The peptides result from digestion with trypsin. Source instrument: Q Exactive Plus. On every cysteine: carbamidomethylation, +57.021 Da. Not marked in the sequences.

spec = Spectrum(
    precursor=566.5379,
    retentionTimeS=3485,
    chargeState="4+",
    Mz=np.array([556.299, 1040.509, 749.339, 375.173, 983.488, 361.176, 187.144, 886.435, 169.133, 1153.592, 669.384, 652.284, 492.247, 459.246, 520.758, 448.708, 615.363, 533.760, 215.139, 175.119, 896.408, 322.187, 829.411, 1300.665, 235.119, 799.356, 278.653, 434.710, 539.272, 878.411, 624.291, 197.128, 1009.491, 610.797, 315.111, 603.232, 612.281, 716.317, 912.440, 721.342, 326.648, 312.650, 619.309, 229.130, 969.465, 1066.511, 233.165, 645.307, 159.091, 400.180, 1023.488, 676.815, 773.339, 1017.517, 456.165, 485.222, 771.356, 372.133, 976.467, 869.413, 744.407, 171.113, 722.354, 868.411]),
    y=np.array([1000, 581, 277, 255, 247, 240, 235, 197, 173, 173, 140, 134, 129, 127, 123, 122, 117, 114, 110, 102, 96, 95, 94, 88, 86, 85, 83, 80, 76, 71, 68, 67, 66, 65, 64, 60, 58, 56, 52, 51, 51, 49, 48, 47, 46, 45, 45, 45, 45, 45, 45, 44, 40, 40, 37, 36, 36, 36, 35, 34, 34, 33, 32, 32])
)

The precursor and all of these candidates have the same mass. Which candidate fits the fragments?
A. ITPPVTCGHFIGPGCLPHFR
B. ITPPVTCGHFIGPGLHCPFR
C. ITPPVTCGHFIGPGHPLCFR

Answer A: ITPPVTCGHFIGPGCLPHFR. Tally of matched b and y ions: 17 for A, 14 for B and 13 for C.

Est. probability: 99%
Peak annotations: {"171.113": "int. IG", "175.119": "y1", "187.144": "a2", "197.128": "b2-H2O", "215.139": "b2", "235.119": "int. PH", "278.653": "y4²⁺", "315.111": "int. PGC", "322.187": "y2", "372.133": "int. GPGC", "456.165": "int. TCGH", "459.246": "y3", "492.247": "y8²⁺", "520.758": "y9²⁺", "539.272": "y4-NH3", "556.299": "y4", "612.281": "int. PPVTCG", "652.284": "int. PVTCGH", "669.384": "y5", "829.411": "y6", "869.413": "y7-NH3", "878.411": "y15²⁺", "886.435": "y7", "976.467": "y17²⁺", "983.488": "y8", "1023.488": "y9-NH3", "1040.509": "y9", "1066.511": "y19-H2O²⁺", "1153.592": "y10", "1300.665": "y11"}